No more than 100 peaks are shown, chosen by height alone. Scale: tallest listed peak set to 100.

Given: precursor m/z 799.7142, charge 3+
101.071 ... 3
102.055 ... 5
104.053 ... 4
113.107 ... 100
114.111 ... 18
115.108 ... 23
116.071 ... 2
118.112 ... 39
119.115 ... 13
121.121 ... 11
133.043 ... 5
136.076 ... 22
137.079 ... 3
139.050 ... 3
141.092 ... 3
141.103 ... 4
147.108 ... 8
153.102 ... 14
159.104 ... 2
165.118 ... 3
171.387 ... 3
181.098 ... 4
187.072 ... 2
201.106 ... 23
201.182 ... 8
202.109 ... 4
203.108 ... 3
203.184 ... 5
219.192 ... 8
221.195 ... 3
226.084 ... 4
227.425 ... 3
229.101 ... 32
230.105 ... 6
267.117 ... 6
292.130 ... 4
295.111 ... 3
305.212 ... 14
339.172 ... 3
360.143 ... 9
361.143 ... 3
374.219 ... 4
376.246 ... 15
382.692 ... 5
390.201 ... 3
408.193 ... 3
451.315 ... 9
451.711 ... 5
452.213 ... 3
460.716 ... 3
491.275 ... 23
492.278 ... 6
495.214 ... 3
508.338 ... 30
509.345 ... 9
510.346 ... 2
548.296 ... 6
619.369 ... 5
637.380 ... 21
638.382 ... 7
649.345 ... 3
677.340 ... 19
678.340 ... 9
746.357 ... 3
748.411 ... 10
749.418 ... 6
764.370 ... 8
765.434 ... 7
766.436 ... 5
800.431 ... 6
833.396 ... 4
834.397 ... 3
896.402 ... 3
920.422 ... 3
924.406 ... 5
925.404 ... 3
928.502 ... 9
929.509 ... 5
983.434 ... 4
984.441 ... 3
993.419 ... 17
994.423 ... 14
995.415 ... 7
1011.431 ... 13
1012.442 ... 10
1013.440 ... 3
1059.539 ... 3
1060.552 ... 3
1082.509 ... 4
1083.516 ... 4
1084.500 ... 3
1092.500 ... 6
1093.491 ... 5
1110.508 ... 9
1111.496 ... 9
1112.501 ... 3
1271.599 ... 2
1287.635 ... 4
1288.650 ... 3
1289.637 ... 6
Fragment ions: 101.071: imm(Q) | 102.055: imm(E) | 104.053: imm(M) | 113.107: tag reporter | 114.111: tag reporter | 115.108: tag reporter | 118.112: tag reporter | 119.115: tag reporter | 121.121: tag reporter | 133.043: imm(C(cam)) | 136.076: imm(Y) | 137.079: imm(Y) isotope | 187.072: int GE | 201.106: int PM-28 | 202.109: int PM-28 isotope | 229.101: int PM | 230.105: int PM isotope | 267.117: int MY-28 | 292.130: int YQ | 295.111: int MY | 305.212: whole tag | 360.143: int PMM | 361.143: int PMM isotope | 374.219: y4-18^2 | 376.246: b1 | 451.315: y1 | 491.275: b2 | 492.278: b2 isotope | 508.338: y2 | 509.345: y2 isotope | 510.346: y2 2nd isotope | 548.296: b3 | 619.369: y3-18 | 637.380: y3 | 638.382: y3 isotope | 649.345: a4 | 677.340: b4 | 678.340: b4 isotope | 746.357: b5-18 | 748.411: y4-17 | 749.418: y4-17 isotope | 764.370: b5 | 765.434: y4 | 766.436: y4 isotope | 896.402: a6 | 924.406: b6 | 925.404: b6 isotope | 928.502: y5 | 929.509: y5 isotope | 983.434: a7 | 984.441: a7 isotope | 993.419: b7-18 | 994.423: b7-18 isotope | 1011.431: b7 | 1012.442: b7 isotope | 1013.440: b7 2nd isotope | 1059.539: y6 | 1060.552: y6 isotope | 1082.509: a8 | 1083.516: a8 isotope | 1092.500: b8-18 | 1110.508: b8 | 1287.635: y8
Candidate peptides:
1. (+304.21)-ADGESC(+57.02)SVPMMYQEGK(+304.21) (prob. 99%)
Modified residues: an iTRAQ 8-plex tag on the N-terminus, carbamidomethylation on C6 and an iTRAQ 8-plex tag on K16
Theoretical neutral mass: 2396.1272 Da
Precursor error: -2.7 ppm
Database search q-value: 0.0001
Organism: Capra hircus
Neutral mass: 2396.121 Da
Order taken from the database: P9-M10

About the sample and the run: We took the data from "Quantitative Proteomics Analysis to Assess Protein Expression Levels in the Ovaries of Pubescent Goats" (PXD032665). In terms of species, the sample is from Capra hircus. Sample conditions: strain: Anhui white goat; material: ovary; itraq mix: prepubertal and pubertal ovaries. Protease: trypsin. Instrument of acquisition: Q Exactive HF.